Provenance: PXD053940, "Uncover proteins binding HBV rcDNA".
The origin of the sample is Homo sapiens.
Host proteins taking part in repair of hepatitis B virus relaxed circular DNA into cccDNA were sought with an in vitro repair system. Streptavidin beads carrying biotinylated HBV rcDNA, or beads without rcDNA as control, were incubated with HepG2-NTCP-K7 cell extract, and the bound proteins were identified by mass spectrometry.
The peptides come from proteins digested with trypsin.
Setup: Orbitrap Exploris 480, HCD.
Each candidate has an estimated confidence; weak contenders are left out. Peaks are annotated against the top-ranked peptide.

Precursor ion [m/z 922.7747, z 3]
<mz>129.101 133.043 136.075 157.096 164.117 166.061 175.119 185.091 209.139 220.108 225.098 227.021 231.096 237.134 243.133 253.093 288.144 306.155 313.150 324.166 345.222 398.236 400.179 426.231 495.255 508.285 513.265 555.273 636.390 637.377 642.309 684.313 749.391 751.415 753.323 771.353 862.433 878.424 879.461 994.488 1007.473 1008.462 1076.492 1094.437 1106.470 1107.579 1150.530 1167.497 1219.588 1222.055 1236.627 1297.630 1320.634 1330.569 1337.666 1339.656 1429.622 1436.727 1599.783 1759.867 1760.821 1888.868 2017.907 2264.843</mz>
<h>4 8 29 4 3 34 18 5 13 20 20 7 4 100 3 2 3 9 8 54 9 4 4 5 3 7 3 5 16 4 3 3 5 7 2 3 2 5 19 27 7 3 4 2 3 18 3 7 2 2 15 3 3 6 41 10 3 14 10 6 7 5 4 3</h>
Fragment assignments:
imm. C(cam) 133.043
imm. Y 136.075
int(SP-CO) 157.096
y1 175.119
int(SP) 185.091
a2 209.139
int(HS) 225.098
int(TE) 231.096
b2 237.134
int(LE) 243.133
b3-H2O 306.155
int(PSGA) 313.150
b3 324.166
y3 345.222
int(PSGAL) 426.231
y4 508.285
int(PSGALE) 555.273
y5 636.390
b8 749.391
y6 751.415
y7-NH3 862.433
b9 878.424
y7 879.461
y8 994.488
b10 1007.473
b18 2+ 1008.462
y9 1107.579
b11 1167.497
y10-NH3 1219.588
y21 2+ 1222.055
y10 1236.627
y11-NH3 1320.634
b12 1330.569
y11 1337.666
b13 1429.622
y12 1436.727
y13 1599.783
y15 1888.868
y16 2017.907
Peptide call: VHSPSGALEEC(+57.02)YVTEIDQDKYAVR
Estimated probability: 99%
Elemental formula: C119H184N32O42S | Mass error: +2.0 ppm | Explained intensity: 78% | Protein: Filamin-A (FLNA, P21333) | Precursor neutral mass: 2765.302 Da | Residues the ladder does not order: V1-H2, P4-L8, A22-V23